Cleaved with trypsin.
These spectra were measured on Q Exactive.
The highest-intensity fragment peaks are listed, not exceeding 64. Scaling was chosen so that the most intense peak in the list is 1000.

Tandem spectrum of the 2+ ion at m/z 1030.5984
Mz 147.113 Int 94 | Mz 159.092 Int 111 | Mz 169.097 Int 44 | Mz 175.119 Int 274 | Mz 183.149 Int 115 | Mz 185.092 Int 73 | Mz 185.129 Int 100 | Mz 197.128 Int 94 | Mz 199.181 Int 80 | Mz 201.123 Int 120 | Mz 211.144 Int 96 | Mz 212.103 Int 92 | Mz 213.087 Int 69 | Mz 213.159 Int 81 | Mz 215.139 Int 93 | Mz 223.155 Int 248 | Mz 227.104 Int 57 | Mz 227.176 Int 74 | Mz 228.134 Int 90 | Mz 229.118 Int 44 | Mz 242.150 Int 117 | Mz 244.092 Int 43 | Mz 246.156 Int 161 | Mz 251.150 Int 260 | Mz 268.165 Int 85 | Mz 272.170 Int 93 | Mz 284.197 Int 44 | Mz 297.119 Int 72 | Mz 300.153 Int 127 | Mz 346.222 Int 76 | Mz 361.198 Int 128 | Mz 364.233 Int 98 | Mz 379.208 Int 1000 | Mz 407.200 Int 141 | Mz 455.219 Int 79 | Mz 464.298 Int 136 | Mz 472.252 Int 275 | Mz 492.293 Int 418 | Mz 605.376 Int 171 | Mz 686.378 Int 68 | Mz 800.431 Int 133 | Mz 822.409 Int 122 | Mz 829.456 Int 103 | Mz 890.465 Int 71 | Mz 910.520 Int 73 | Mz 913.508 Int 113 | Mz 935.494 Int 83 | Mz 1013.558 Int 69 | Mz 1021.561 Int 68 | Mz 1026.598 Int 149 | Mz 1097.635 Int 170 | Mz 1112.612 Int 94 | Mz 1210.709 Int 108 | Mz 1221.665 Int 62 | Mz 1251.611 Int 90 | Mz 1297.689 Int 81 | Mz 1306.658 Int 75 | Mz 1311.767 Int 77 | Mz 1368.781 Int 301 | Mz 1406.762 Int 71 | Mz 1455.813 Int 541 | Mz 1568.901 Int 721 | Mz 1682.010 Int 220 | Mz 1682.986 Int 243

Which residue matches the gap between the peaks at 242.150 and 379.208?
The match is histidine (H): gap 137.058, residue mass 137.059.

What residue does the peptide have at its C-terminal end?
Arginine (R).

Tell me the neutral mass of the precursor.
In daltons, 2059.182, from (m/z − 1.00728) × 2.

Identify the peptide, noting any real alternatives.
LQHIISGTLALINTLPEAR (confident)

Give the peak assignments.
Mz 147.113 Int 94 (?) | Mz 159.092 Int 111 (?) | Mz 169.097 Int 44 (?) | Mz 175.119 Int 274 (y1) | Mz 183.149 Int 115 (internal-LP-CO) | Mz 185.092 Int 73 (?) | Mz 185.129 Int 100 (internal-LA) | Mz 197.128 Int 94 (internal-TL-H2O) | Mz 199.181 Int 80 (internal-II-CO) | Mz 201.123 Int 120 (internal-IS) | Mz 211.144 Int 96 (internal-LP) | Mz 212.103 Int 92 (?) | Mz 213.087 Int 69 (?) | Mz 213.159 Int 81 (?) | Mz 215.139 Int 93 (internal-TL) | Mz 223.155 Int 248 (internal-HI-CO) | Mz 227.104 Int 57 (internal-PE) | Mz 227.176 Int 74 (internal-II) | Mz 228.134 Int 90 (internal-IN) | Mz 229.118 Int 44 (?) | Mz 242.150 Int 117 (b2) | Mz 244.092 Int 43 (?) | Mz 246.156 Int 161 (y2) | Mz 251.150 Int 260 (internal-HI) | Mz 268.165 Int 85 (?) | Mz 272.170 Int 93 (?) | Mz 284.197 Int 44 (?) | Mz 297.119 Int 72 (?) | Mz 300.153 Int 127 (?) | Mz 346.222 Int 76 (?) | Mz 361.198 Int 128 (b3-H2O) | Mz 364.233 Int 98 (internal-HII) | Mz 379.208 Int 1000 (b3) | Mz 407.200 Int 141 (?) | Mz 455.219 Int 79 (y4-NH3) | Mz 464.298 Int 136 (a4) | Mz 472.252 Int 275 (y4) | Mz 492.293 Int 418 (b4) | Mz 605.376 Int 171 (b5) | Mz 686.378 Int 68 (y6) | Mz 800.431 Int 133 (y7) | Mz 822.409 Int 122 (?) | Mz 829.456 Int 103 (?) | Mz 890.465 Int 71 (?) | Mz 910.520 Int 73 (?) | Mz 913.508 Int 113 (y8) | Mz 935.494 Int 83 (?) | Mz 1013.558 Int 69 (?) | Mz 1021.561 Int 68 (?) | Mz 1026.598 Int 149 (y9) | Mz 1097.635 Int 170 (y10) | Mz 1112.612 Int 94 (?) | Mz 1210.709 Int 108 (y11) | Mz 1221.665 Int 62 (?) | Mz 1251.611 Int 90 (?) | Mz 1297.689 Int 81 (?) | Mz 1306.658 Int 75 (?) | Mz 1311.767 Int 77 (y12) | Mz 1368.781 Int 301 (y13) | Mz 1406.762 Int 71 (?) | Mz 1455.813 Int 541 (y14) | Mz 1568.901 Int 721 (y15) | Mz 1682.010 Int 220 (?) | Mz 1682.986 Int 243 (?)

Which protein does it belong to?
Replication restart protein PriA (priA, A0A2T9Q570), residues 701 to 719; the same sequence is also encoded elsewhere (other genes: 2).

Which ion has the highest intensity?
Ion b3 is the peak at m/z 379.208: the first 3 residues (LQH), charge 1+.

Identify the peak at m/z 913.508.
The peak at m/z 913.508 is y8: the last 8 residues (INTLPEAR), charge 1+.

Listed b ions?
b2, b3, b4 and b5.